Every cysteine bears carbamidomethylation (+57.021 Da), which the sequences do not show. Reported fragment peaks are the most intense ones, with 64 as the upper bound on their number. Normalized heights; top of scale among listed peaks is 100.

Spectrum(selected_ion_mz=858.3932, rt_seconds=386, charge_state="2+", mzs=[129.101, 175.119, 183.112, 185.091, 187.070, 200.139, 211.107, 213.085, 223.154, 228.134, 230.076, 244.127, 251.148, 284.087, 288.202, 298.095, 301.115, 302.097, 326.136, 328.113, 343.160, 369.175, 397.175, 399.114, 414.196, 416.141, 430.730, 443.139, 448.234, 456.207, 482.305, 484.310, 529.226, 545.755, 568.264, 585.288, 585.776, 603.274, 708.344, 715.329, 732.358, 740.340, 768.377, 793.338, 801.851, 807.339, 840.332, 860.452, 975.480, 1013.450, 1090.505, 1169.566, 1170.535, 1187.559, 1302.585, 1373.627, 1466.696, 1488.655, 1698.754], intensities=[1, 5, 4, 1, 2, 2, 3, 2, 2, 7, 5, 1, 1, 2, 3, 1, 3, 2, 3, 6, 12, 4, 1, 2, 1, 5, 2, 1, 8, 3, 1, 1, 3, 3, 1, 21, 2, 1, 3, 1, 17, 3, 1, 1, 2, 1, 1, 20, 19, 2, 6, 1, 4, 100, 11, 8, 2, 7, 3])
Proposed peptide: LNDADPDDKFHCLR (secure, 99%)
Modified residues: only the fixed ones | Monoisotopic mass: 1714.7733 Da | Mass error: -0.9 ppm | Backbone bonds with an ion: 13 of 13 | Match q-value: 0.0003 | Residues whose order the peaks leave open: none
Labelled peaks: 175.119 (y1); 185.091 (internal DP-CO); 187.070 (internal DA); 200.139 (a2); 211.107 (b2-NH3); 213.085 (internal DP); 228.134 (b2); 230.076 (internal ND); 244.127 (internal DK); 288.202 (y2); 298.095 (internal HC); 301.115 (internal NDA); 302.097 (internal DAD); 326.136 (b3-NH3); 328.113 (internal DPD); 343.160 (b3); 397.175 (b4-NH3); 414.196 (b4); 416.141 (internal NDAD); 443.139 (internal DPDD); 448.234 (y3); 456.207 (internal PDDK); 529.226 (b5); 545.755 (y8++); 568.264 (y4-NH3); 585.288 (y4); 585.776 (y9-NH3++); 603.274 (internal PDDKF); 715.329 (y5-NH3); 732.358 (y5); 793.338 (y13-NH3++); 801.851 (y13++); 860.452 (y6); 975.480 (y7); 1090.505 (y8); 1170.535 (y9-NH3); 1187.559 (y9); 1302.585 (y10); 1373.627 (y11); 1488.655 (y12)

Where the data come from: enzyme=trypsin. For these measurements the instrument was Orbitrap Fusion Lumos.